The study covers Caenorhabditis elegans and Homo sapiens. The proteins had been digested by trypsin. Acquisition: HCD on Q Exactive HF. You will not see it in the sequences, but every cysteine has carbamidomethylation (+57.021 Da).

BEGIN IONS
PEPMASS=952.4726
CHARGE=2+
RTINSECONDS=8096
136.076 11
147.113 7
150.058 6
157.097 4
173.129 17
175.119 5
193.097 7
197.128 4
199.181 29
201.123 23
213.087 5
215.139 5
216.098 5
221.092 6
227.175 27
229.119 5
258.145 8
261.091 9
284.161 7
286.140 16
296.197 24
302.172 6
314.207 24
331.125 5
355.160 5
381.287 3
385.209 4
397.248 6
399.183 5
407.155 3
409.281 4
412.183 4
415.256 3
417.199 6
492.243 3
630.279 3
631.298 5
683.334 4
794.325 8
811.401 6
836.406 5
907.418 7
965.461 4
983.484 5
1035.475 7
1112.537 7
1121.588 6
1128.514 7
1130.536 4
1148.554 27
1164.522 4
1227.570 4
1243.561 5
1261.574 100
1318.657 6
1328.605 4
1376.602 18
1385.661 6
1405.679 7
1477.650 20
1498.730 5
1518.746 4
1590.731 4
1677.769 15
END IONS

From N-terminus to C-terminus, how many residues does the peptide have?
Length: 16 residues.

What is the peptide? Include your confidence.
LLSLTDPEQLRETEEM
Confidence: 0.99

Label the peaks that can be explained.
150.058  y1
173.129  internal-LS-CO
197.128  internal-LT-H2O
199.181  a2
201.123  internal-LS
213.087  internal-DP
215.139  internal-LT
227.175  b2
261.091  y2-H2O
284.161  internal-SLT-H2O
296.197  b3-H2O
302.172  internal-SLT
314.207  b3
355.160  internal-PEQ
409.281  b4-H2O
415.256  internal-LSLT
417.199  internal-SLTD
907.418  y7
1035.475  y8
1164.522  y9
1243.561  y10-H2O
1261.574  y10
1376.602  y11
1477.650  y12
1590.731  y13
1677.769  y14

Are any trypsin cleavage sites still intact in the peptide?
Yes, 1: after R11.

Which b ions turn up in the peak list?
b2 and b3.